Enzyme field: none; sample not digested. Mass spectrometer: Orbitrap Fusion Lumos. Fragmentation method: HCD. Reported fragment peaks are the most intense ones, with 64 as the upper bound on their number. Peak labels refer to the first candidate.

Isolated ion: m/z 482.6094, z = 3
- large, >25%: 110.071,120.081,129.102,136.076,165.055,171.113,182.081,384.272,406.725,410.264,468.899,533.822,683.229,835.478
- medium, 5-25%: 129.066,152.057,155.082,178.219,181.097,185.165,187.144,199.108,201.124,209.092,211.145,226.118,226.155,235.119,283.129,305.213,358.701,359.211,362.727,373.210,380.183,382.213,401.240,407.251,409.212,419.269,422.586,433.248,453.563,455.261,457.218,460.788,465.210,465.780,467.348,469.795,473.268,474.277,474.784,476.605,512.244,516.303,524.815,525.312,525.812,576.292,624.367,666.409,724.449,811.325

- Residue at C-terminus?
  Tyrosine, Y.

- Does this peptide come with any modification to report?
  The answer is no.

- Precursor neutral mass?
  Neutral mass: 1444.806 Da; formula: (m/z − 1.00728) × 3.

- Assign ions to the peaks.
  y1+ +Y at 182.081; y2+ +T at 283.129; y3+ +P at 380.183; b3+ +RKV at 384.272; b5++ +PK at 305.213; b6+ +D at 724.449; b6++ at 362.727; b7++ +L at 419.269; b8++ +T at 469.795; b9++ +Q at 533.822; b7-H2O++ at 410.264; b8-H2O++ at 460.788; b9-H2O++ at 524.815; b9-NH3++ at 525.312; p-H2O+++ at 476.605; Imm-Y at 136.076; b9-NH3++ M+1 at 525.812

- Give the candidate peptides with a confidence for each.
  RKVPKDLTQPTY
ID confidence: 99%

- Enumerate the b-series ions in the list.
  b3, b5, b6, b7, b8 and b9.

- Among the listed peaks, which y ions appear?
  y1, y2 and y3.